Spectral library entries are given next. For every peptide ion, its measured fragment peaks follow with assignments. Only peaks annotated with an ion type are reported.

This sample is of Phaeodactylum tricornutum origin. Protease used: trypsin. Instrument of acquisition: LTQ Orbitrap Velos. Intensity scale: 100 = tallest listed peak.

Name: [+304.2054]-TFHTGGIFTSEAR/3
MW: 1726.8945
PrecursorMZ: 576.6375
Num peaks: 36
110.071 100 imm H
158.092 4 y1-NH3
175.119 18 y1
216.098 4 internal-TGG
239.114 4 internal-HT
246.156 29 y2
285.134 3 internal-FH
345.696 36 b3 2+
387.214 6 b4-H2O 2+
396.219 19 b4 2+
406.257 21 b1
415.724 12 b5-H2O 2+
424.730 8 b5 2+
444.235 14 b6-H2O 2+
453.241 45 b6 2+
462.230 10 y4
500.778 4 b7-H2O 2+
509.781 9 b7 2+
525.330 20 a2
535.315 16 b2-H2O
553.325 68 b2
563.277 26 y5
570.634 44 prec-H2O 3+
579.288 8 y11-H2O 2+
588.293 5 y11 2+
662.388 5 a3
690.383 9 b3
693.325 4 y6-NH3
710.346 54 y6
732.873 4 b11-H2O 2+
823.439 7 y7
880.452 20 y8
905.477 4 b6
937.474 66 y9
1020.510 5 y10-H2O
1038.523 48 y10
Match confidence: 99%